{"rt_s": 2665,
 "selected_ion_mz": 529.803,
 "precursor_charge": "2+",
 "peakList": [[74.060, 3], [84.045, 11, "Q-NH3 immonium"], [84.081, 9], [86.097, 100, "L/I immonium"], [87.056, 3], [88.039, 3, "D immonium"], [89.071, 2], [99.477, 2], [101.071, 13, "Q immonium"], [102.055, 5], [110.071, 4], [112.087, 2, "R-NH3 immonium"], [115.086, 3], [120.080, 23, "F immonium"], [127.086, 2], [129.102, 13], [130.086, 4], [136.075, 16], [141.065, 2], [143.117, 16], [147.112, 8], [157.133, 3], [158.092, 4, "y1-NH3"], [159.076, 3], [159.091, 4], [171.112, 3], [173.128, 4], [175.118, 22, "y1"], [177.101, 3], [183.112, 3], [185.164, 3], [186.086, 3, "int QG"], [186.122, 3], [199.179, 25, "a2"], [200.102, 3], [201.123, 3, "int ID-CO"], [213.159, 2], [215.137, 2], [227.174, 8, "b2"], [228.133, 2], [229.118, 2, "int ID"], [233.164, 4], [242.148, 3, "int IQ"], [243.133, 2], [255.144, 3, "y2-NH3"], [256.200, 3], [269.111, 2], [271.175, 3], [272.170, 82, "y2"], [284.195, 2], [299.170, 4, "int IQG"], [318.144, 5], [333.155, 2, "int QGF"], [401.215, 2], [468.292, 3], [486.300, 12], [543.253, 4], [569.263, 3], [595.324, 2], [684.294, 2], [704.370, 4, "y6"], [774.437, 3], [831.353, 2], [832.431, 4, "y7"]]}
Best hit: IIQGFIDPR
P(correct): 0.98
Also possible: none close
Mods: none; Calculated mass: 1057.5920 Da; Matched intensity: 64%; Bonds covered: 4 of 8; Neutral mass: 1057.591 Da

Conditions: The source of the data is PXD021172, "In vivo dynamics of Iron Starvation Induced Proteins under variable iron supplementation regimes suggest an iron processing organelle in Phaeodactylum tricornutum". Sampled organism(s): Phaeodactylum tricornutum. Conditions of this sample: material: cells. Proteins were cut into peptides with trypsin. Mass spectrometer: Q Exactive Plus.